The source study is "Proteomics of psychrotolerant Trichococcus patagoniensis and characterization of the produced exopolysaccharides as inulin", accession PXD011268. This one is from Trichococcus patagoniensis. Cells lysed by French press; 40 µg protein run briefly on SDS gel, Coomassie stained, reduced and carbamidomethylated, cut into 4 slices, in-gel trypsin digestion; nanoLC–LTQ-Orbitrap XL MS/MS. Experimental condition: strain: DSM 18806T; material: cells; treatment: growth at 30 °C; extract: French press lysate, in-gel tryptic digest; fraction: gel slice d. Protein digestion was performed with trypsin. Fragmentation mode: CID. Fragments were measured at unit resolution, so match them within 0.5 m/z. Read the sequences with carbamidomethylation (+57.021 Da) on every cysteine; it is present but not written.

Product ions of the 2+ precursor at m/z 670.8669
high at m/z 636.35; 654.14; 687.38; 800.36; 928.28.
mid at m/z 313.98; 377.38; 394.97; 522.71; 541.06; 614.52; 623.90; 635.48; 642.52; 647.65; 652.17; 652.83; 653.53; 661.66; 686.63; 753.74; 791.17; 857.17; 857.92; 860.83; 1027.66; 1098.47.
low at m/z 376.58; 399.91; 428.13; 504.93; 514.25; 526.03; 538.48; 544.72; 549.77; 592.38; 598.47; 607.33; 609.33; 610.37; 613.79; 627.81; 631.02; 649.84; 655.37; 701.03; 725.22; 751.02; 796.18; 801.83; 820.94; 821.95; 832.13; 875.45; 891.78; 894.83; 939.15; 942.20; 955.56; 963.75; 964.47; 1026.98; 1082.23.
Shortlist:
1. ELAVQIPNVSDR: confident, 99%
Precursor mass error: +7.2 ppm
Explained intensity: 47%
Backbone bonds with an ion: 6 of 11
Neutral mass: 1339.719 Da
Marked peaks: y6 = 687.38; y7 = 800.36; y8 = 928.28; y9 = 1027.66; y9^2 = 514.25; y10 = 1098.47; y10^2 = 549.77; b3 = 313.98; b5 = 541.06; b6 = 654.14; b9 = 964.47; b4-18 = 394.97; b6-18 = 636.35; precursor-18^2 = 661.66